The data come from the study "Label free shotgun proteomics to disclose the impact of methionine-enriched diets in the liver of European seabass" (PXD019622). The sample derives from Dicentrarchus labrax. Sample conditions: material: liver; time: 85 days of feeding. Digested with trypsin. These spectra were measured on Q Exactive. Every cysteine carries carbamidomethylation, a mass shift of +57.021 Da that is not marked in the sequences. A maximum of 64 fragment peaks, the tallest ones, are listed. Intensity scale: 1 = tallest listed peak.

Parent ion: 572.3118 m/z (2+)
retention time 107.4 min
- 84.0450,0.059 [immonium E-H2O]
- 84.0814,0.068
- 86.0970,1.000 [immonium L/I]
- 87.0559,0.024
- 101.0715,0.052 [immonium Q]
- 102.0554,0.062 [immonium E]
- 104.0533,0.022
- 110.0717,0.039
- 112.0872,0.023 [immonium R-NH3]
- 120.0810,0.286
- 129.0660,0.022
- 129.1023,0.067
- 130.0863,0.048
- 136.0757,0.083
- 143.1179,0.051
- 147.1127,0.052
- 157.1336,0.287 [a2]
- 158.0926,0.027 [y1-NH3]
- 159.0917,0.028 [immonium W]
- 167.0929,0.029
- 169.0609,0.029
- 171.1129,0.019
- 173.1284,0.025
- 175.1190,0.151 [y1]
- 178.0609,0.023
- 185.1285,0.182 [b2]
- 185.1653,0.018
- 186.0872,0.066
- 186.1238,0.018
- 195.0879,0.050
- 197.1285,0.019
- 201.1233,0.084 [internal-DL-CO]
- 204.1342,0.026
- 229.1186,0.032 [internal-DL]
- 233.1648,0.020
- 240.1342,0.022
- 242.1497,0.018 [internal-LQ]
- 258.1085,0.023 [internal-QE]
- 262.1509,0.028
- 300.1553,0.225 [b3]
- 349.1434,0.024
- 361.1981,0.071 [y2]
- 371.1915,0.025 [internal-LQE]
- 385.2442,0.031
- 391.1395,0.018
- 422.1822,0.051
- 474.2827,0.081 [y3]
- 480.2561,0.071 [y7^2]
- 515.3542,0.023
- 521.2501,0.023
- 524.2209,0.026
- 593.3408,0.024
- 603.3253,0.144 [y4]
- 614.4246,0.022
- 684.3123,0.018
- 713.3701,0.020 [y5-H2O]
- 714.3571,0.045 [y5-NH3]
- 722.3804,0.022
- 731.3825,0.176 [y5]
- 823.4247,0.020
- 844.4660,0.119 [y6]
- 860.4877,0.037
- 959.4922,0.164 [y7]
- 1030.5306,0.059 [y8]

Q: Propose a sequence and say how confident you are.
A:
  LADLQELWR: 0.99